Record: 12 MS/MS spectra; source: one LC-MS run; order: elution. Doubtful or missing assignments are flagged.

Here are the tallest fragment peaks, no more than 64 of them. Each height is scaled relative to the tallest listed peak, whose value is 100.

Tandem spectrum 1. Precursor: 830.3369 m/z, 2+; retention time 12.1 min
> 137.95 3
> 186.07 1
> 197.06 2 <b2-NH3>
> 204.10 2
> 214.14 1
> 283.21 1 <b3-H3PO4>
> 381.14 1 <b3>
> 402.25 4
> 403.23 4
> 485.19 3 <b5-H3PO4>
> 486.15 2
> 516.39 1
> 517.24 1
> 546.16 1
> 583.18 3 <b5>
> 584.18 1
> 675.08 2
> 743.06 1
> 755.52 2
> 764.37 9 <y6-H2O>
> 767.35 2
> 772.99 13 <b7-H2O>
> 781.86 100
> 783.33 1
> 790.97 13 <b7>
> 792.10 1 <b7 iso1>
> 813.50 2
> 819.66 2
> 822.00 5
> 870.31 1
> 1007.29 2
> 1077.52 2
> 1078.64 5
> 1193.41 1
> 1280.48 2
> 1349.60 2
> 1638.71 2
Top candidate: GRS(ph)SDAHSSWYNGR [likely] / GRSS(ph)DAHSSWYNGR [long shot]

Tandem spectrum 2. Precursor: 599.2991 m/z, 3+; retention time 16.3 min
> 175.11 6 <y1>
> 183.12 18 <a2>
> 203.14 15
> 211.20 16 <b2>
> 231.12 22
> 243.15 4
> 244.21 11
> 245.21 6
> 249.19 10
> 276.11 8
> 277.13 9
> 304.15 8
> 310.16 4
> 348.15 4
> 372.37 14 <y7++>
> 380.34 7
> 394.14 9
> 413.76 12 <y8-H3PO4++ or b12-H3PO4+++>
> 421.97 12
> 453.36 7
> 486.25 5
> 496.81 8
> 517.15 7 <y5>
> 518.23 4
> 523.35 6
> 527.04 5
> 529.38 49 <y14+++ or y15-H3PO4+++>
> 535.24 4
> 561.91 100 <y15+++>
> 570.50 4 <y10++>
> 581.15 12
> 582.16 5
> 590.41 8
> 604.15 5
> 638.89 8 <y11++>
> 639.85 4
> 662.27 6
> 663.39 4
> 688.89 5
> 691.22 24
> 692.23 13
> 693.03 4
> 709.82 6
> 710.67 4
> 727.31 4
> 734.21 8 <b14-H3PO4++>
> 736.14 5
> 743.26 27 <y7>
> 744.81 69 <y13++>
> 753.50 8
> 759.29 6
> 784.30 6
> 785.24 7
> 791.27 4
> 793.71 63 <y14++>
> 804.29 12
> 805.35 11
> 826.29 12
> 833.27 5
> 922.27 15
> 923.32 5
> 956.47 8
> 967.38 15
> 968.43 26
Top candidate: IPPLVHSKT(ph)PEGNNGR [toss-up] / IPPLVHS(ph)KTPEGNNGR [toss-up]

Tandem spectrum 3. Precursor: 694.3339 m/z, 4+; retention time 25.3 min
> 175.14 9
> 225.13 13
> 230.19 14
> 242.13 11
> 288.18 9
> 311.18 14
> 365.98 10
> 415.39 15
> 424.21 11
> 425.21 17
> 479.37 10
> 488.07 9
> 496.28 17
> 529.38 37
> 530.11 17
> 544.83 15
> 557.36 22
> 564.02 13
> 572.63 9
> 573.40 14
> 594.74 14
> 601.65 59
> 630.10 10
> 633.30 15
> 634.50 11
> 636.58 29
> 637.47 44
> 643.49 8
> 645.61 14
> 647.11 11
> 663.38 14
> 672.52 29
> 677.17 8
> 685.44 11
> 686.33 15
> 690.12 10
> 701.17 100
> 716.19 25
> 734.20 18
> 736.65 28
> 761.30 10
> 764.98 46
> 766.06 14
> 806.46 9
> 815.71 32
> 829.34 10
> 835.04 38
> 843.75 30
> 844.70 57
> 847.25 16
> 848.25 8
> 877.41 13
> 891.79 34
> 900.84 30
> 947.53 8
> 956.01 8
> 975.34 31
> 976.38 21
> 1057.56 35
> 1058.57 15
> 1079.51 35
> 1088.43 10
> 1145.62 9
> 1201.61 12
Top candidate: unidentified

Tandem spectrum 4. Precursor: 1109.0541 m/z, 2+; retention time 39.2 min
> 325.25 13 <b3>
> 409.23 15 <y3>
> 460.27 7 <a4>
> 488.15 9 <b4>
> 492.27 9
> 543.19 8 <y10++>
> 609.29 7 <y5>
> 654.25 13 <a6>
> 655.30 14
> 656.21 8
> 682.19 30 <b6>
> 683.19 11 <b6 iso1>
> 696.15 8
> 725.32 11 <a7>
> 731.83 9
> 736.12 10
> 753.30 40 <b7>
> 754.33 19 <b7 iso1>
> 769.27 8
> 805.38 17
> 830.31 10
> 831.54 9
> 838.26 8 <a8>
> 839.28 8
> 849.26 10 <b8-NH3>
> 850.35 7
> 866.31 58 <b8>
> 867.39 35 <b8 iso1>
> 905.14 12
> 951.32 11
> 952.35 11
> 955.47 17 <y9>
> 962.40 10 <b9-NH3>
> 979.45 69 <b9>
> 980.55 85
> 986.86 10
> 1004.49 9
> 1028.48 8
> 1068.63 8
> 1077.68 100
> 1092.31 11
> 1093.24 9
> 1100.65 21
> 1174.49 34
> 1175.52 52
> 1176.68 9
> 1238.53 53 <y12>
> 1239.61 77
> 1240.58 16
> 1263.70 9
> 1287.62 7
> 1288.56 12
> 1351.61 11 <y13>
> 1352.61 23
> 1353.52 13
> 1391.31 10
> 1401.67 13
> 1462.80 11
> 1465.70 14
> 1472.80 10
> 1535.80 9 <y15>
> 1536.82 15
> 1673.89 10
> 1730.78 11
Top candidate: PLNYGHALLPGEGAAM(ox)AEYVK [near certain]
Modifications: oxidation on M16
Precursor mass error: +0.0 ppm
Bonds covered: 10 of 20
Order not fixed by the main ion series: P1-N3, G5-H6, P10-G11, G13-M16, A17-E18, Y19-K21

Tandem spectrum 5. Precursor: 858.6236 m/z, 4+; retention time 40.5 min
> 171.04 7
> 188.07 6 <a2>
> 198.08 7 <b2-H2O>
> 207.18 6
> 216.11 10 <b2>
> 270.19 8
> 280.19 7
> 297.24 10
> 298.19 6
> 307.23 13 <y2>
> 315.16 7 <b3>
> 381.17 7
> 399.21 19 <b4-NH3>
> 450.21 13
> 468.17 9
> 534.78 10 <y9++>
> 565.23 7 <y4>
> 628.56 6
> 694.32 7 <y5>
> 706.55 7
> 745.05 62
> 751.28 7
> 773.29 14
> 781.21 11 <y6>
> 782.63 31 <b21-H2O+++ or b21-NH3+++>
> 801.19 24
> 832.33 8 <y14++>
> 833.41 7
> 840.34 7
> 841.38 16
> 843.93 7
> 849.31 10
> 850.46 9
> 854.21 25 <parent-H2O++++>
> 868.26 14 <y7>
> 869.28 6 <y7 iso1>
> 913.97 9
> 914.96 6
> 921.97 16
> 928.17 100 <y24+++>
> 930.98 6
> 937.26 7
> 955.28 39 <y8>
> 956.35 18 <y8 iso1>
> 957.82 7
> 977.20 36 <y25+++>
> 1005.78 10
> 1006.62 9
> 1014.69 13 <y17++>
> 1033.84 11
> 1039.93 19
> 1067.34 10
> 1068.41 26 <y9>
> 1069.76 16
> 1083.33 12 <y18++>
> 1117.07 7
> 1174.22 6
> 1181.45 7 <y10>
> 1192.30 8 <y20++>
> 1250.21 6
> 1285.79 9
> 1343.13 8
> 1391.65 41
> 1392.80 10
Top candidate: QSVTSFPDADAFHHQVHDDDLLSSSEEEC(cam)K with an M+1 precursor [likely] / QSVTSFPDADAFHHQ(deam)VHDDDLLSSSEEEC(cam)K [long shot]

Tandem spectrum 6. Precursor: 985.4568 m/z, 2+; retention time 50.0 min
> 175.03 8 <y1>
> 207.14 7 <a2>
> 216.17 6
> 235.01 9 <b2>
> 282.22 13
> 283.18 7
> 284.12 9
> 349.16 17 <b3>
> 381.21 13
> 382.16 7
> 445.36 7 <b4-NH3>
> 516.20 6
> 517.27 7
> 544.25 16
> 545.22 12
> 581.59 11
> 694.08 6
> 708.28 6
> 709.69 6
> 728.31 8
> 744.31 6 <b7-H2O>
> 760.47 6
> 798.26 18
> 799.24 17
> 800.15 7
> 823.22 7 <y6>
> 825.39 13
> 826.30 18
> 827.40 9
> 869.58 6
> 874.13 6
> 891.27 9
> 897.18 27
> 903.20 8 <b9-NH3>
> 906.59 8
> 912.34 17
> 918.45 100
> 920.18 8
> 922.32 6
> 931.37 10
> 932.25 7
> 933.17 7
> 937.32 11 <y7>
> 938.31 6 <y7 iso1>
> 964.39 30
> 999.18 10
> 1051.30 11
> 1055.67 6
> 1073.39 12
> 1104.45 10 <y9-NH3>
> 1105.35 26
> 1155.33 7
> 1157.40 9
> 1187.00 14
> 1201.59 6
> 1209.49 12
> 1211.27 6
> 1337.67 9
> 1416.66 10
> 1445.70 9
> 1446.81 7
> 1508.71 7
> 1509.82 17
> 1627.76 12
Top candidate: AYNIGDQSAINELM(ox)QMR [toss-up] / AYNIGDQSAINELMQM(ox)R [toss-up]

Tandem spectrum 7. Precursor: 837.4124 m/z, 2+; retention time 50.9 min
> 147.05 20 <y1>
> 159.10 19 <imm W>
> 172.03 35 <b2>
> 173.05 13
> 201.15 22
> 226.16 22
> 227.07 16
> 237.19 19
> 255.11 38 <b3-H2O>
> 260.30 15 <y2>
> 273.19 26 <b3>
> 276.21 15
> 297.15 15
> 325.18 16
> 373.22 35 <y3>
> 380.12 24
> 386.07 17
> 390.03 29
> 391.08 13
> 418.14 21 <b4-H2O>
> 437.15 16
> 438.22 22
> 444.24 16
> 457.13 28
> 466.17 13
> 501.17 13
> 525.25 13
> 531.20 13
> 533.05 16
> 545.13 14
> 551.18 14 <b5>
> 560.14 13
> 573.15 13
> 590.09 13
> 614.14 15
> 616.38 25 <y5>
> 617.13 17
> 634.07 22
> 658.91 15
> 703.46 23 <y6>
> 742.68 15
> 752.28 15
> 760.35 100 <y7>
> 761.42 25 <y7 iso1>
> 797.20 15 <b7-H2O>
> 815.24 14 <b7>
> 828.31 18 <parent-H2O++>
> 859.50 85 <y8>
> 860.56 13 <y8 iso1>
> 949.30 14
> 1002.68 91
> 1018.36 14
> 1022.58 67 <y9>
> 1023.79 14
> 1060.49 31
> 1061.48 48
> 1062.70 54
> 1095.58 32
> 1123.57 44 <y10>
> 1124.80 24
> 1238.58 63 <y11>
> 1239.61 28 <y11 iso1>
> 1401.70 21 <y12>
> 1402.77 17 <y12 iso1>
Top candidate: (cam)-GGTYDTYVGSGWLIK [likely]

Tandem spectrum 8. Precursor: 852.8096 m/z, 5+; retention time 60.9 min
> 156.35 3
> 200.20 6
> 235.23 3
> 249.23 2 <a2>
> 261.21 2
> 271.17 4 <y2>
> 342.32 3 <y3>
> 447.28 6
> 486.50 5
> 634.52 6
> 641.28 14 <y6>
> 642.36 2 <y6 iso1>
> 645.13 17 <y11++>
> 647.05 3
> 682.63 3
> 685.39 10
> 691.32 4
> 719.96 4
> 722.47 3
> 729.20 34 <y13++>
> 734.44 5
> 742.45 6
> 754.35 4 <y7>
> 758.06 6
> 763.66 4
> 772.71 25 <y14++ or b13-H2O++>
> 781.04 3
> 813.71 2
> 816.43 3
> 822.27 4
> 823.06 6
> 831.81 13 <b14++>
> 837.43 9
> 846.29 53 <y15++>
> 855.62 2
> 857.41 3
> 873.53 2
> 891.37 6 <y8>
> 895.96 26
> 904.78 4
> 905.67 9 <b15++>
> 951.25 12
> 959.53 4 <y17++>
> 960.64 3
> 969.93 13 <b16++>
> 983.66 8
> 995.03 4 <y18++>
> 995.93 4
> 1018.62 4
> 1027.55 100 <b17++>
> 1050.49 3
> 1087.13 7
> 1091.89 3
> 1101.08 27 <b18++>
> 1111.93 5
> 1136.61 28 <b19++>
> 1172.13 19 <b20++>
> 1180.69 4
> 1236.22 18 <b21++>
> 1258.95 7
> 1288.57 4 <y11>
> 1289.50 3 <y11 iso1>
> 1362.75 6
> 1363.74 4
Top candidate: YLQTIVQ(deam)HHLEPTTFEDFAAQVFSPAPYHHLPSDADH [toss-up] / YLQ(deam)TIVQHHLEPTTFEDFAAQVFSPAPYHHLPSDADH [long shot]

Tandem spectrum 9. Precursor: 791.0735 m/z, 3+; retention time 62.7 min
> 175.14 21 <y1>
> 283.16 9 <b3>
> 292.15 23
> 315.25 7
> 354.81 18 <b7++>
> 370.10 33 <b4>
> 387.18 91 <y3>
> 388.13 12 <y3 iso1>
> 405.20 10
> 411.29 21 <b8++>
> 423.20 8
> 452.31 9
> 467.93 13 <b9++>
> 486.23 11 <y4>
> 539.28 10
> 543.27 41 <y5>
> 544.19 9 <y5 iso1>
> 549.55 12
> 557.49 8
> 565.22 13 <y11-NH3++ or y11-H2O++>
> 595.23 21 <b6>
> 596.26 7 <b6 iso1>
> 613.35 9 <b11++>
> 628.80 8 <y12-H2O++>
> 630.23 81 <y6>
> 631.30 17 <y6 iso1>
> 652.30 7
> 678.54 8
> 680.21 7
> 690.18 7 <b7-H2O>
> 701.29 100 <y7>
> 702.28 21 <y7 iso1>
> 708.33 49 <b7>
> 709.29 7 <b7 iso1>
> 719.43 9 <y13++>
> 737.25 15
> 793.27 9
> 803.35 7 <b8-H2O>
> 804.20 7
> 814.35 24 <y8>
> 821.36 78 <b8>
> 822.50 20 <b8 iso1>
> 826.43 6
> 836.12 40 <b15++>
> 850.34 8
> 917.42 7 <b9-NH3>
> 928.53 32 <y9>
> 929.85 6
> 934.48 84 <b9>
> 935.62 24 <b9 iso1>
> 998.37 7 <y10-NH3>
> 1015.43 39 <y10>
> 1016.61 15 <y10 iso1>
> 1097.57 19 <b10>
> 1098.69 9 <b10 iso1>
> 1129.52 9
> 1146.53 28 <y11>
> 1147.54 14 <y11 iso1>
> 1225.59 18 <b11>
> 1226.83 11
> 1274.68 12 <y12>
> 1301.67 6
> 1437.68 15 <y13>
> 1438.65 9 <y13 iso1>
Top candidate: PGQSPQLLLYQMSNLASGVPDR [toss-up] / PGQSPQLLIYQMSNLASGVPDR [toss-up]

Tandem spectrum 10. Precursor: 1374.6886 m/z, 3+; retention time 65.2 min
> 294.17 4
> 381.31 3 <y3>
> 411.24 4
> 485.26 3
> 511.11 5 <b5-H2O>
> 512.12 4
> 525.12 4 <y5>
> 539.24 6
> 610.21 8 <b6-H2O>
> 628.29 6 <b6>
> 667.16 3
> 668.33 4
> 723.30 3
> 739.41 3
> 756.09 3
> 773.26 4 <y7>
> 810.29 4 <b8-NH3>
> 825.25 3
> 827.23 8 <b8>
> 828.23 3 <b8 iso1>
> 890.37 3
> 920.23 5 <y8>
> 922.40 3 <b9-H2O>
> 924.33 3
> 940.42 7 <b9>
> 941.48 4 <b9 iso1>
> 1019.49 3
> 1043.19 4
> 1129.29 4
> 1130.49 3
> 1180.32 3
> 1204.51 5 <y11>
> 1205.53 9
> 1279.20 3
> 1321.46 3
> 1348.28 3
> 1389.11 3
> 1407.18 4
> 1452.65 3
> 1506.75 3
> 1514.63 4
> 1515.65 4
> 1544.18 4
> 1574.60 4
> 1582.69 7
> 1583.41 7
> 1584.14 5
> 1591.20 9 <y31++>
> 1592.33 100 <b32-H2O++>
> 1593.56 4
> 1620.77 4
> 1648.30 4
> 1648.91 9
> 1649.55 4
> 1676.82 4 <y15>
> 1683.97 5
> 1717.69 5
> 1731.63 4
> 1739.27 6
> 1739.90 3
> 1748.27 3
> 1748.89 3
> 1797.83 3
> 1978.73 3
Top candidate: GC(cam)PTLVQALPGPSTQVTAGSNHTAVLLMDGQVFTFGSFSK with an M+1 precursor [very likely]
Modifications: carbamidomethylation on C2
Bonds covered: 9 of 39
Order not fixed by the main ion series: G1-V6, Q7-A8, P10-V25, L26-D29, G30-V32, T34-F35, G36-S37, F38-K40

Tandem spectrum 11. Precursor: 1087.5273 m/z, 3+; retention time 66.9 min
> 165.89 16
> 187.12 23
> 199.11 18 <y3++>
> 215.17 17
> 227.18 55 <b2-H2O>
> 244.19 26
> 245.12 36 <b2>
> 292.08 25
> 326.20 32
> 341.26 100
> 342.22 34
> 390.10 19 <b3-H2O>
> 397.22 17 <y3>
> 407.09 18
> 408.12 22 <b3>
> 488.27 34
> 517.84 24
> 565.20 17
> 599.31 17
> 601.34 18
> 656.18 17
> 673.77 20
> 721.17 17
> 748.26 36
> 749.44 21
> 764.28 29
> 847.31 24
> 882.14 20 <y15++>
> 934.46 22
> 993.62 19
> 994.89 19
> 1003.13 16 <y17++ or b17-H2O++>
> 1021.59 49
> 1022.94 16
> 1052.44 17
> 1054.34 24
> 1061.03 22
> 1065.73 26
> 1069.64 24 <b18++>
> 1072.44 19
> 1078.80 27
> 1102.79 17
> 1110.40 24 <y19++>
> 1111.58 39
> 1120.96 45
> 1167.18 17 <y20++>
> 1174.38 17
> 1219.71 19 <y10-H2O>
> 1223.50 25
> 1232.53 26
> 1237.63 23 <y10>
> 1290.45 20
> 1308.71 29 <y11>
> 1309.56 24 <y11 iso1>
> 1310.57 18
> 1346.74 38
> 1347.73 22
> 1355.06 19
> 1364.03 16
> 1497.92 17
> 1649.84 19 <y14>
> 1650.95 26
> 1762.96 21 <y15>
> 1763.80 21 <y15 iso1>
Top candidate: EDYQFDELNTEILNNLADQELQLNHLK with an M+1 precursor [very likely]
Modifications: none
Bonds covered: 10 of 26
Order not fixed by the main ion series: E1-D2, Q4-E7, N9-I12, N14-L16, Q19-N24, H25-K27

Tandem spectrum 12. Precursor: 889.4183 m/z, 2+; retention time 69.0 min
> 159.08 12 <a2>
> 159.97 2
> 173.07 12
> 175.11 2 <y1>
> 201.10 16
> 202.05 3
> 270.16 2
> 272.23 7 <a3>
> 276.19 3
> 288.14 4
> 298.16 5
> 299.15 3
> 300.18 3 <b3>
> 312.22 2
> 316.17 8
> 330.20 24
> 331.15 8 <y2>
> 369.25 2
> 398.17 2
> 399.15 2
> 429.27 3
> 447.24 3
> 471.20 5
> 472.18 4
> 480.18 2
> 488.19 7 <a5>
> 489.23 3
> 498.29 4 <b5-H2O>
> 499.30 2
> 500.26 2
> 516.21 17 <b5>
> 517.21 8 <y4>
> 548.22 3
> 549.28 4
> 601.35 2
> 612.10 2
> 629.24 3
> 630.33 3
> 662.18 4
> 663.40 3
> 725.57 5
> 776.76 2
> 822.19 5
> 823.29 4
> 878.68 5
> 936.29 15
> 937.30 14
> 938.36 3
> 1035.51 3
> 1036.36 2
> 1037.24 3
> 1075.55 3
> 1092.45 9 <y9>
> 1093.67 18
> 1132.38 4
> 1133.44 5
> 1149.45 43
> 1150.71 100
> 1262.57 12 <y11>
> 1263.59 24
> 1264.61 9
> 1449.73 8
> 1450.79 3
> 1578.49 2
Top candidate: EGLDTGLQGMC(cam)VGERR [likely] / EGLDTLGQGMC(cam)VGERR [long shot]

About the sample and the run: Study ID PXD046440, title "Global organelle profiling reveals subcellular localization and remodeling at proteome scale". The study's record names Homo sapiens and Human coronavirus OC43. Conditions of this sample: strain: HEK293; material: cells. The proteins had been digested by trypsin. Acquisition details: instrument Orbitrap Fusion Lumos, fragmentation HCD. Expect fragment mass errors of up to 0.5 m/z.